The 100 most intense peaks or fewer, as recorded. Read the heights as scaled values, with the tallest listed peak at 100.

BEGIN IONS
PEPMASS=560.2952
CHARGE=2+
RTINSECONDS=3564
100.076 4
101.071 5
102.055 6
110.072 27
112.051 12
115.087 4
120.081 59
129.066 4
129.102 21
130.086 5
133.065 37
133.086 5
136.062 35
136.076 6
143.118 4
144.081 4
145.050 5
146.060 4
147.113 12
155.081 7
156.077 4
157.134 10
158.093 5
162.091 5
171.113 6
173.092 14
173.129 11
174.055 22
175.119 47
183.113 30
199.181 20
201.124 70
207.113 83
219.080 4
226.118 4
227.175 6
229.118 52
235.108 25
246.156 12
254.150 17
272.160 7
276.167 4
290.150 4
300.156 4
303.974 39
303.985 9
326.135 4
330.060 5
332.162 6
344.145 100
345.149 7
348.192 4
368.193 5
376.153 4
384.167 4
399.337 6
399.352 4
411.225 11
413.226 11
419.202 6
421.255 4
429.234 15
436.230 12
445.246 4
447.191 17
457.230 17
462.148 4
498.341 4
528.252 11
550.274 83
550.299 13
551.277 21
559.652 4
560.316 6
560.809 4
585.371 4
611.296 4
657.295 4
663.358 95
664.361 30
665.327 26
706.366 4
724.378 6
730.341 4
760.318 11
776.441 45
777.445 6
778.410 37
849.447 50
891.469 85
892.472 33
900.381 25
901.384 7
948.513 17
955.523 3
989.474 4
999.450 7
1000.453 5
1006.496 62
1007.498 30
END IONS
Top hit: LDDLINW(+3.99)AR
Conf.: fairly high, 90%
PTMs: oxidation to kynurenine on W7 | Precursor mass error: +3.4 ppm | Explained intensity: 49% | Backbone bonds with an ion: 8 of 8 | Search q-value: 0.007 | Species: Mus musculus | Neutral mass: 1118.576 Da | Residues whose order the peaks leave open: none
Labelled peaks: y1 = 175.119 | y2 = 246.156 | y3 = 436.230 | y4 = 550.274 | y5 = 663.358 | y6 = 776.441 | y7 = 891.469 | y8 = 1006.496 | b2 = 229.118 | b3 = 344.145 | b4 = 457.230 | y1-NH3 = 158.093 | y3-NH3 = 419.202 | y8-NH3 = 989.474 | b3-H2O = 326.135 | a2 = 201.124 | a4 = 429.234 | internal LI-CO = 199.181 | internal LI = 227.175 | b3 isotope = 345.149 | y4 isotope = 551.277 | y5 isotope = 664.361 | y6 isotope = 777.445 | y7 isotope = 892.472 | y8 isotope = 1007.498

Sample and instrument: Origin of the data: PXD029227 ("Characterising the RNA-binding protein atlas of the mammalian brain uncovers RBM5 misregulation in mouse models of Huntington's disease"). Species of origin: Mus musculus. Experimental condition: material: brain hemisphere dissociated cells; genotype: wild type (R6/2 littermate); treatment: not cross-linked; extract: oligo(dT) pull-down of RNA-bound peptides; method: Q Exactive HF, C18 nanoLC, DDA. For digestion, trypsin was used. Note that fragmentation was by HCD.